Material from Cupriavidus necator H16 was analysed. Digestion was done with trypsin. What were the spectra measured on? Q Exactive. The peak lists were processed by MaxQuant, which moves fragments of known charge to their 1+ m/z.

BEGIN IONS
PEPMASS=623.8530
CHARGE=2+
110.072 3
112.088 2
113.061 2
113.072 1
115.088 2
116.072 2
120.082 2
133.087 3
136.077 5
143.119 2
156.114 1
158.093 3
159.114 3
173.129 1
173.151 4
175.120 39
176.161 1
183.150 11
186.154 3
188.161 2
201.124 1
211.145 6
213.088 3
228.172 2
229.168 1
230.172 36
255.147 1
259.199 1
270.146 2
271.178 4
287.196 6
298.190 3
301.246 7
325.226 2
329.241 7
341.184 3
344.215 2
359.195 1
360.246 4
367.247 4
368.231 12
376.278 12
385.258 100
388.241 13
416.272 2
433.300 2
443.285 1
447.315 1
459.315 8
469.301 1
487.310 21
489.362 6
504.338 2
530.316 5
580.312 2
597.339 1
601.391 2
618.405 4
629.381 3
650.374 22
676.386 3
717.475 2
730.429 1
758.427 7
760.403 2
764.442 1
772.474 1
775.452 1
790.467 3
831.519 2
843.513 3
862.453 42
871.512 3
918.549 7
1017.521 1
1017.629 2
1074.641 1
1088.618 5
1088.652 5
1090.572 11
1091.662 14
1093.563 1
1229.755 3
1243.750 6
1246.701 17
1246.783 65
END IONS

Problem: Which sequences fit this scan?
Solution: [TMT6plex]-GTVYPDPIR
Probability correct: 99%
Not ruled out: none in contention

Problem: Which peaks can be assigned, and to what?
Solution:
112.088,Imm-R-NH3
136.077,Imm-Y
158.093,y1-NH3
173.129,internal TV-CO
175.120,y1
183.150,internal PI-CO
201.124,internal TV
211.145,internal PI
213.088,internal PD
230.172,intact tag
259.199,a1
271.178,y2-NH3
287.196,b1
360.246,a2
367.247,y3-H2O
368.231,y3-NH3
385.258,y3
388.241,b2
459.315,a3
469.301,b3-H2O
487.310,b3
580.312,y5-NH3
597.339,y5
650.374,b4
760.403,y6
862.453,b6
1246.701,prec

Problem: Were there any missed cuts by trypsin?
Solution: There are none.

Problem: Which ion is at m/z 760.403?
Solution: Identity of m/z 760.403: y6 - the last 6 residues (YPDPIR), charge 1+.

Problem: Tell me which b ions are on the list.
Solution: b1, b2, b3, b4 and b6.

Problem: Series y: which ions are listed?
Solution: y1, y3, y5 and y6.